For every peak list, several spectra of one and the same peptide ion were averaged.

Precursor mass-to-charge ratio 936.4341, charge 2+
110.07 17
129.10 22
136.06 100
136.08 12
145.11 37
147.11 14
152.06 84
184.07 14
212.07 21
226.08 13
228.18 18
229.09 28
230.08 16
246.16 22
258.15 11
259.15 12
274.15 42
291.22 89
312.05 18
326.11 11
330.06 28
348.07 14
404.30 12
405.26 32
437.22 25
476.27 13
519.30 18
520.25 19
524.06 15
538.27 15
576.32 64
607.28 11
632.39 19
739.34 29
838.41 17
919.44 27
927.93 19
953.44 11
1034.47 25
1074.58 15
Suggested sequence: (+144.10)-EYTSNVDNNDGNNK(+144.10) [0.99]
Mods: an iTRAQ 4-plex tag on the N-terminus and an iTRAQ 4-plex tag on K14 | Calculated monoisotopic mass: 1870.8537 Da | Matched intensity: 53% | Bonds covered: 10 of 13 | Residues the ladder does not order: S4-N5, N8-D10
Peak labels: 291.22 is y1 | 405.26 is y2 | 519.30 is y3 | 576.32 is y4 | 919.44 is y7 | 1034.47 is y8 | 274.15 is b1 | 437.22 is b2 | 538.27 is b3 | 739.34 is b5 | 838.41 is b6 | 953.44 is b7 | 520.25 is b3-H2O | 246.16 is a1 | 927.93 is prec-NH3 2+ | 229.09 is int(NN) | 230.08 is int(DN) | 136.08 is immonium Y | 145.11 is tag ion

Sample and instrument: Organism: Plasmodium falciparum. Precursors were fragmented using HCD.